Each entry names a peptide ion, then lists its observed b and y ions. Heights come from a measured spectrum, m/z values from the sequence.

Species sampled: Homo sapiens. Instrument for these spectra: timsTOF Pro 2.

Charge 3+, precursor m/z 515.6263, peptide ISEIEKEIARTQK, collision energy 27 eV
330.166 12 b3
376.219 15 y3
423.246 17 y7^2
443.250 16 b4
487.293 12 y8^2
551.814 22 y9^2
603.357 6 y5
608.356 22 y10^2
672.878 45 y11^2
699.883 15 b12^2
700.388 13 b6
716.394 100 y12^2
716.441 7 y6
829.430 12 b7
845.484 28 y7
973.579 6 y8
1102.621 6 y9

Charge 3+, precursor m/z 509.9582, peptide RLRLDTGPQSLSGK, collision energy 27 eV
291.166 37 y3
327.706 61 b5^2
378.230 46 b6^2
404.250 33 y4
455.267 62 b8^2
491.282 32 y5
519.296 100 b9^2
562.812 74 b10^2
619.341 9 y6
619.354 57 b11^2
654.405 33 b5
662.870 53 b12^2
686.383 30 y13^2
691.381 77 b13^2
716.394 30 y7
773.415 52 y8
812.474 41 b7
874.463 41 y9
909.526 24 b8

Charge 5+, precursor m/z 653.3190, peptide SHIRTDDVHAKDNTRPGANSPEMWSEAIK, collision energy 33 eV
225.098 26 b2
260.197 36 y2
331.234 26 y3
367.198 78 y6^2
432.718 100 y7^2
460.277 45 y4
531.260 44 b9^2
545.766 77 y9^2
547.309 49 y5
710.332 58 y13^2
710.358 60 b6
733.388 52 y6
825.385 16 b7
864.428 75 y7
873.935 10 b15^2
887.433 52 y16^2
924.453 58 b8
944.455 48 y17^2
993.471 29 y8
1001.968 73 y18^2
1061.512 49 b9
1066.016 45 y19^2
1087.028 82 b20^2
1090.524 30 y9
1101.534 31 y20^2

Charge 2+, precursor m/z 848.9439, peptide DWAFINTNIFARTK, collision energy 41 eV
302.114 54 b2
373.151 100 b3
404.262 40 y3
475.299 17 y4
520.219 75 b4
622.367 62 y5
633.303 41 b5
735.451 29 y6
747.346 23 b6
848.394 36 b7
849.494 21 y7
950.542 45 y8
1064.585 66 y9
1075.521 37 b9
1177.669 29 y10
1324.737 34 y11
1449.727 22 b12